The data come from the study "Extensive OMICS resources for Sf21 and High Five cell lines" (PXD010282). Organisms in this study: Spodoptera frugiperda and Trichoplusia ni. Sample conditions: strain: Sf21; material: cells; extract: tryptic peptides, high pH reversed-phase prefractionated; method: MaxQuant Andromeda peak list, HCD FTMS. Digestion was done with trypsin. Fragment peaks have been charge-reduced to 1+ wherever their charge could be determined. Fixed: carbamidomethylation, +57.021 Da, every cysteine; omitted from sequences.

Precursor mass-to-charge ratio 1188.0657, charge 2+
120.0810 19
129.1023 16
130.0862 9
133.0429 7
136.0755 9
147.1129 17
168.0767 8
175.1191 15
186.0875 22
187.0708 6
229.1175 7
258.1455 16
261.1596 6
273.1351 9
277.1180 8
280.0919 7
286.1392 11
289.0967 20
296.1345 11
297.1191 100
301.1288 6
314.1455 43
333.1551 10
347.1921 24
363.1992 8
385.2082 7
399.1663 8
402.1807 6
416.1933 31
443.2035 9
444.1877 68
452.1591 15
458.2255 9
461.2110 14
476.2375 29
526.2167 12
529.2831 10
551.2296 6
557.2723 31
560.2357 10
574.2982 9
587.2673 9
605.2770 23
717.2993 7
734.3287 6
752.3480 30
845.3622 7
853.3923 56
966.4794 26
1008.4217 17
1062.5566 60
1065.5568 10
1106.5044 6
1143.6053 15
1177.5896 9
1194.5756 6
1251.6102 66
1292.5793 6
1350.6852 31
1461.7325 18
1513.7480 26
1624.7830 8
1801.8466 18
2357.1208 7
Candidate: QGQFLCQYVGEVITFEEAEK
Certainty: very high, 99%
Matched intensity: 80%
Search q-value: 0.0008
Observed mass: 2374.117 Da
Order taken from the database: Q1-G2, A18-E19
Interpreted peaks:
120.0810,immonium F
129.1023,y1-H2O
130.0862,y1-NH3
133.0429,immonium C(cam)
136.0755,immonium Y
147.1129,y1
168.0767,b2-H2O
186.0875,b2
187.0708,int(GE)
229.1175,int(EV)
258.1455,y2-H2O
261.1596,int(FL)
277.1180,int(FE)
286.1392,int(VGE)
289.0967,int(CQ)
296.1345,b3-H2O
297.1191,b3-NH3
314.1455,b3
333.1551,int(GQF)
347.1921,y3
385.2082,int(VGEV)
402.1807,int(LCQ)
443.2035,b4-H2O
444.1877,b4-NH3
452.1591,int(CQY)
458.2255,y4-H2O
461.2110,b4
476.2375,y4
551.2296,int(CQYV)
557.2723,b5-NH3
574.2982,b5
587.2673,y5-H2O
605.2770,y5
717.2993,b6-NH3
734.3287,b6
752.3480,y6
845.3622,b7-NH3
853.3923,y7
966.4794,y8
1008.4217,b8-NH3
1065.5568,y9
1106.5044,b9-H2O
1194.5756,y10
1251.6102,y11
1292.5793,b11-H2O
1350.6852,y12
1513.7480,y13
1624.7830,y14-NH3
1801.8466,y15